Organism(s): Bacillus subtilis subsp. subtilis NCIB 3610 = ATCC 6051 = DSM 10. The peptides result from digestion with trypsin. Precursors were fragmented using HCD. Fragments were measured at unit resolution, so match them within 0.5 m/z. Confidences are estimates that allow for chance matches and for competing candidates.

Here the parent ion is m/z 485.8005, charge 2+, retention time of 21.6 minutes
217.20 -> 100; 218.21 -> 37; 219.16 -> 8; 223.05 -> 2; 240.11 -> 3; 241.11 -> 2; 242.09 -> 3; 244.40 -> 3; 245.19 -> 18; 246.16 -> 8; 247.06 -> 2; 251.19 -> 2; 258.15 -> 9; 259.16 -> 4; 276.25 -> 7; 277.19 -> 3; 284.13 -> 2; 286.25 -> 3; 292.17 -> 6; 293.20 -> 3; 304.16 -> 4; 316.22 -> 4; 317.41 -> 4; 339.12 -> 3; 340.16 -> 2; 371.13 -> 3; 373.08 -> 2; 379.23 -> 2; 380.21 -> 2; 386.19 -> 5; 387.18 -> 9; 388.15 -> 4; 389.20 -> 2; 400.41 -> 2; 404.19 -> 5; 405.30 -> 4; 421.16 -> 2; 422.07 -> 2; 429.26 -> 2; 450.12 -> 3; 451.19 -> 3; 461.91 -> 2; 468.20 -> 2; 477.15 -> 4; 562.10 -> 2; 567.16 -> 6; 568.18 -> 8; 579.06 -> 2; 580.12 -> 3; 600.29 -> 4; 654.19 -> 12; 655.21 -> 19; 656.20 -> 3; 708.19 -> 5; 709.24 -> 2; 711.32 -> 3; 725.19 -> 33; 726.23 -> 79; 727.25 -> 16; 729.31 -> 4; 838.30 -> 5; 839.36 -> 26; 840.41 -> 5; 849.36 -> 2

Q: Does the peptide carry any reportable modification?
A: Nope.

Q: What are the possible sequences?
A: LKEPSVVAK, probability 90% or LKEPVSVAK, probability 5%

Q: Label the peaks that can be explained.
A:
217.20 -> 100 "unassigned"; 218.21 -> 37 "unassigned"; 219.16 -> 8 "unassigned"; 223.05 -> 2 "unassigned"; 240.11 -> 3 "unassigned"; 241.11 -> 2 "unassigned"; 242.09 -> 3 "b(2)"; 244.40 -> 3 "unassigned"; 245.19 -> 18 "unassigned"; 246.16 -> 8 "unassigned"; 247.06 -> 2 "unassigned"; 251.19 -> 2 "unassigned"; 258.15 -> 9 "unassigned"; 259.16 -> 4 "unassigned"; 276.25 -> 7 "unassigned"; 277.19 -> 3 "unassigned"; 284.13 -> 2 "unassigned"; 286.25 -> 3 "unassigned"; 292.17 -> 6 "unassigned"; 293.20 -> 3 "unassigned"; 304.16 -> 4 "unassigned"; 316.22 -> 4 "unassigned"; 317.41 -> 4 "unassigned"; 339.12 -> 3 "unassigned"; 340.16 -> 2 "unassigned"; 371.13 -> 3 "b(3)"; 373.08 -> 2 "unassigned"; 379.23 -> 2 "unassigned"; 380.21 -> 2 "unassigned"; 386.19 -> 5 "unassigned"; 387.18 -> 9 "unassigned"; 388.15 -> 4 "unassigned"; 389.20 -> 2 "unassigned"; 400.41 -> 2 "unassigned"; 404.19 -> 5 "unassigned"; 405.30 -> 4 "unassigned"; 421.16 -> 2 "unassigned"; 422.07 -> 2 "unassigned"; 429.26 -> 2 "unassigned"; 450.12 -> 3 "b(4)-H2O"; 451.19 -> 3 "b(4)-NH3"; 461.91 -> 2 "unassigned"; 468.20 -> 2 "b(4)"; 477.15 -> 4 "unassigned"; 562.10 -> 2 "unassigned"; 567.16 -> 6 "unassigned"; 568.18 -> 8 "unassigned"; 579.06 -> 2 "unassigned"; 580.12 -> 3 "unassigned"; 600.29 -> 4 "y(6)"; 654.19 -> 12 "b(6)"; 655.21 -> 19 "unassigned"; 656.20 -> 3 "unassigned"; 708.19 -> 5 "unassigned"; 709.24 -> 2 "unassigned"; 711.32 -> 3 "y(7)-H2O"; 725.19 -> 33 "unassigned"; 726.23 -> 79 "unassigned"; 727.25 -> 16 "unassigned"; 729.31 -> 4 "y(7)"; 838.30 -> 5 "unassigned"; 839.36 -> 26 "y(8)-H2O"; 840.41 -> 5 "unassigned"; 849.36 -> 2 "unassigned"

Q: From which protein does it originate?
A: Choline-binding protein (opuBC, Q45462), residues 287 to 295 (shared; other genes: 1).